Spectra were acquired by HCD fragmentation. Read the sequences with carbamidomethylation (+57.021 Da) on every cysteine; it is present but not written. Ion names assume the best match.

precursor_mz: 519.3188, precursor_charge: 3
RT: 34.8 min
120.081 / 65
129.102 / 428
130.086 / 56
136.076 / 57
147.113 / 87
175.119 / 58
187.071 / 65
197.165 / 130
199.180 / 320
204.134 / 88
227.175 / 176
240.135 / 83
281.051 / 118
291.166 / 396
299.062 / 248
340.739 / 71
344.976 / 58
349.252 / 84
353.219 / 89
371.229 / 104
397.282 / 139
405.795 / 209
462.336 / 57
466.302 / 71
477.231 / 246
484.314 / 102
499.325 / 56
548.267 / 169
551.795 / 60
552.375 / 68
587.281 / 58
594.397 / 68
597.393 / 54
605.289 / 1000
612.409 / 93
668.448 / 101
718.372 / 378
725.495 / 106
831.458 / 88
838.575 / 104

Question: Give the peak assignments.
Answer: y1 +K 147.113, y2 +G 204.134, y3 +S 291.166, y5 +GE 477.231, y6 +A 548.267, y7 +G 605.289, y8 +L 718.372, y9 +L 831.458, b3 +(ac)-KTV 371.229, b4 +K 499.325, b5 +L 612.409, b6 +L 725.495, b7 +L 838.575, y1-H2O 129.102, y1-NH3 130.086, y7-H2O 587.281, b3-H2O 353.219, b5-H2O 594.397, int(GE) 187.071, int(LL-CO) 199.180, int(LL) 227.175, int(LLLG) 397.282

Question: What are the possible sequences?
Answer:
* (ac)-KTVKLLLLGAGESGK (almost certain)

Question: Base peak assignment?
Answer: mz=605.289; ion=y7; description=the last 7 residues (GAGESGK), charge 1+

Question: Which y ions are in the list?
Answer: y1, y2, y3, y5, y6, y7, y8 and y9.

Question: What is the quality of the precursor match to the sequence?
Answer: Error in ppm: 0.0 (calculated m/z 519.3188).